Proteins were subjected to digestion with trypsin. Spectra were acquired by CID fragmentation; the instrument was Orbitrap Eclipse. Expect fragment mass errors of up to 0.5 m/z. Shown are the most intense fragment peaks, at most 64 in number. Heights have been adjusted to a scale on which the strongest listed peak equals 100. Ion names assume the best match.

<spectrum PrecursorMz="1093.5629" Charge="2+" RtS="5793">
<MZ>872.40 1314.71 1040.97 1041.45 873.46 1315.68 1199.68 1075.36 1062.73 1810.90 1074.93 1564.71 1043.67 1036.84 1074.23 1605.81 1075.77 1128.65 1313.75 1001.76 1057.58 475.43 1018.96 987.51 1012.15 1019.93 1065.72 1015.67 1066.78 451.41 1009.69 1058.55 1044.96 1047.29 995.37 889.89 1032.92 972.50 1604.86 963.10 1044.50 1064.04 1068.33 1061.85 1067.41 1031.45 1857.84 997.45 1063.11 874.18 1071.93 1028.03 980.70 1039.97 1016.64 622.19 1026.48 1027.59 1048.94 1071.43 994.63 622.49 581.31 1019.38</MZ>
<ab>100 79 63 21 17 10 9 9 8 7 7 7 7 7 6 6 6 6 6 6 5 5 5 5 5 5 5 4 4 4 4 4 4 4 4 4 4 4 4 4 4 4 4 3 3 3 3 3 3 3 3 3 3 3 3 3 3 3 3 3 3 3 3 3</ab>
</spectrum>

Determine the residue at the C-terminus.
R = arginine.

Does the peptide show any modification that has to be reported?
Yes, the peptide is modified: a TMTpro tag on the N-terminus.

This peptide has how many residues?
The peptide is 16 residues long.

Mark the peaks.
872.40 y(7)
1314.71 b(9)
1041.45 y(9)-NH3
873.46 y(7) M+1
1315.68 b(9) M+1
1199.68 b(8)
1810.90 y(15)
1564.71 y(13)
1128.65 b(7)
475.43 b(2)
1015.67 b(6)
1857.84 b(13)
997.45 b(6)-H2O
1016.64 b(6) M+1
622.49 b(3)

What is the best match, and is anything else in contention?
[TMTpro]-AVFTYELADPWPYPGR [99%]

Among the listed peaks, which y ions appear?
y7, y13 and y15.

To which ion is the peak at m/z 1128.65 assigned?
m/z 1128.65 is due to b(7), that is, the first 7 residues (AVFTYEL), charge 1+.

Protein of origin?
Aldose epimerase family protein (KY5_4252, A0A291QBU5), residues 99 to 114.